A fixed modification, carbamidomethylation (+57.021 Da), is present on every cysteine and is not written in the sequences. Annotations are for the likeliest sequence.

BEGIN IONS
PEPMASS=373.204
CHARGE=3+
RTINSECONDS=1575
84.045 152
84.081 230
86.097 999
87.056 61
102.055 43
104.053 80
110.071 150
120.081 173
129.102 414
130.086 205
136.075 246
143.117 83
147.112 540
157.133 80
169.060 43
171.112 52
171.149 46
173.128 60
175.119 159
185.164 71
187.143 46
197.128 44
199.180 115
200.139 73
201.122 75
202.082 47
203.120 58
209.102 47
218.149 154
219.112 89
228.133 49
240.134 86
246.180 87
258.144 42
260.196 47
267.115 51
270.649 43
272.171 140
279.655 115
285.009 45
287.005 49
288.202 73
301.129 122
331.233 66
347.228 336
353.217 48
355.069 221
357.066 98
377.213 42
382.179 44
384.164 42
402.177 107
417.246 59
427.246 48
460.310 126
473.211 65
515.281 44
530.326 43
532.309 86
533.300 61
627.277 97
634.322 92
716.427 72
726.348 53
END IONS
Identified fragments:
147.112,y1 +K
218.149,y2 +A
331.233,y3 +L
532.309,y5 +SN
716.427,y7 +AL
427.246,y8^2+ +H
402.177,b3 +TYH
473.211,b4 +A
129.102,y1-H2O
130.086,y1-NH3
200.139,y2-H2O
201.122,y2-NH3
515.281,y5-NH3
258.144,y5-NH3^2+
384.164,b3-H2O
84.081,imm. K-NH3
86.097,imm. L/I
87.056,imm. N
110.071,imm. H
136.075,imm. Y
Suggested sequence: TYHALSNLAK
Match confidence: 99%
Calculated monoisotopic mass: 1116.5928 Da
Cleavages seen: 7 of 9
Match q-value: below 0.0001
Protein: PCI domain-containing protein (A0A7M6UV03)
Residues: 177-186
Species: Nasonia vitripennis
Measured neutral mass: 1116.590 Da
Residues whose order the peaks leave open: T1-Y2, S6-N7

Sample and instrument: The origin of the sample is Nasonia vitripennis. The digesting enzyme was trypsin. MS used: Q Exactive HF.